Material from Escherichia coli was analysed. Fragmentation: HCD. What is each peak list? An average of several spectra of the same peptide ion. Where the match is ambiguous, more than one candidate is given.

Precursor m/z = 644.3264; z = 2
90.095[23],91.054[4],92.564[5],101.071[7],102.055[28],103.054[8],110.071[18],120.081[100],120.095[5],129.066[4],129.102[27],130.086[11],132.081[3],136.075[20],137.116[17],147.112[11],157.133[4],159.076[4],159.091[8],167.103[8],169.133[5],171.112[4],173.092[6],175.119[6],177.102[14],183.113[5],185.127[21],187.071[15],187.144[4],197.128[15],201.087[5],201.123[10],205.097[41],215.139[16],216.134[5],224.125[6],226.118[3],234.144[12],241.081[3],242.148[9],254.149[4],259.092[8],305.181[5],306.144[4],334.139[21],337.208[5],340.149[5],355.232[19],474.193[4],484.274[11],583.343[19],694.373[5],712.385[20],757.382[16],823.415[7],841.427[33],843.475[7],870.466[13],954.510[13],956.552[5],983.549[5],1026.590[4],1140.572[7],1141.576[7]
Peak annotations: 102.055 = imm. E | 120.081 = imm. F | 159.076 = GE-CO internal | 171.112 = LG internal | 177.102 = a2 | 185.127 = y1 | 187.071 = GE internal | 205.097 = b2 | 241.081 = EE-H2O internal | 242.148 = y2 | 259.092 = EE internal | 306.144 = a3 | 334.139 = b3 | 355.232 = y3 | 484.274 = y4 | 583.343 = y5 | 694.373 = y6-H2O | 712.385 = y6 | 823.415 = y7-H2O | 841.427 = y7 | 954.510 = y8 | 1140.572 = y10 | 1141.576 = y10 13C
Potential peptides:
  FGEIEEVELGR(+10.01) (secure)
Modifications: a heavy SILAC label on R11
Formula: C50[13C]6H88N10[15N]4O20
Monoisotopic mass: 1286.6382 Da
Bonds covered: 10 of 10
Protein match: Dihydrolipoyllysine-residue acetyltransferase component of pyruvate dehydrogenase complex (aceF, P06959)